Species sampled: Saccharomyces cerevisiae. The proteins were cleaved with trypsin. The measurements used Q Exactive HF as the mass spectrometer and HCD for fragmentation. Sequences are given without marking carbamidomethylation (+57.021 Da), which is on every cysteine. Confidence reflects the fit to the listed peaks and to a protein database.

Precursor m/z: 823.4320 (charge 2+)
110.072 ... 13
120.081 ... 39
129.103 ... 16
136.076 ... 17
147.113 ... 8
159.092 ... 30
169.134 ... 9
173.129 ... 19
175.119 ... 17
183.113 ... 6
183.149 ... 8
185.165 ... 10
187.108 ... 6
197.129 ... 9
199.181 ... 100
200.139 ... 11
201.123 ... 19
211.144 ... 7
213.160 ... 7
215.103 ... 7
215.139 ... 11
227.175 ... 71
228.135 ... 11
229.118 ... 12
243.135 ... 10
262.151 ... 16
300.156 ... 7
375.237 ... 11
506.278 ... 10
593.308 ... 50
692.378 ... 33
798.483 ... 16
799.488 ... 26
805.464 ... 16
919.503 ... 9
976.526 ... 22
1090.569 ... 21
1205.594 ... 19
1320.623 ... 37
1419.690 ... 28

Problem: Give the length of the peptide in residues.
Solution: 15 residues in total.

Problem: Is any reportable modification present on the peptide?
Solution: None.

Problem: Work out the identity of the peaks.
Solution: 199.18 a2, 227.18 b2, 593.31 y5, 1320.62 y12, 692.38 y6, 1419.69 y13, 976.53 y9, 1090.57 y10, 1205.59 y11, 201.12 int. LS, 173.13 int. LS-CO, 175.12 y1, 805.46 y7, 262.15 y2, 200.14 int. NL-CO, 375.24 y3, 228.14 int. NL, 185.17 int. IV-CO, 506.28 y4, 919.50 y8, 215.10 int. VD, 213.16 int. IV, 183.11 int. LS-H2O, 187.11 int. VS

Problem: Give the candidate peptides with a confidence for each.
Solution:
1. LIVDDNGNLVSMLSR 99%

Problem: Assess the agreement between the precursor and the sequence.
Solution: Against the calculated m/z of 823.4325, the error is -0.6 ppm.

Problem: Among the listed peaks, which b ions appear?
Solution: b2.

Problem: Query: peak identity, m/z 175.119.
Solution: The ion y1 accounts for m/z 175.119: the last residue (R), charge 1+.